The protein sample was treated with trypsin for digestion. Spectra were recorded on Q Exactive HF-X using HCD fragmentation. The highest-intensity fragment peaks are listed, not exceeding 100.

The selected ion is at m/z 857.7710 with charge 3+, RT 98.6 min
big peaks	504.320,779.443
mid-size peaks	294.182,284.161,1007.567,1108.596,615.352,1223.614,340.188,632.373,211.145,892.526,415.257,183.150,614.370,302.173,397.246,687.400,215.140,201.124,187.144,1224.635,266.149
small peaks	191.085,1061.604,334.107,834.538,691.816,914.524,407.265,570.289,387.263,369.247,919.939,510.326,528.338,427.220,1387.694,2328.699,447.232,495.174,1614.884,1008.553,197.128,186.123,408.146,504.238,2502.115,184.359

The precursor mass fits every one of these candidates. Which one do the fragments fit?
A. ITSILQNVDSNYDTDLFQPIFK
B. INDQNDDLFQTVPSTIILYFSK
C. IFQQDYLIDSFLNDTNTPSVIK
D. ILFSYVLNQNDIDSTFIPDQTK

A (ITSILQNVDSNYDTDLFQPIFK).

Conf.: firm
Matched peaks:
  504.320 y4
  779.443 y6
  294.182 y2
  284.161 b3-H2O
  1007.567 y8
  1108.596 y9
  615.352 y5-NH3
  1223.614 y10
  632.373 y5
  211.145 PI internal
  892.526 y7
  415.257 b4
  183.150 PI-CO internal
  302.173 b3
  397.246 b4-H2O
  215.140 b2
  201.124 SI internal
  187.144 a2
  407.265 y3
  387.263 a4
  510.326 b5-H2O
  528.338 b5
  495.174 YDTD internal
  197.128 b2-H2O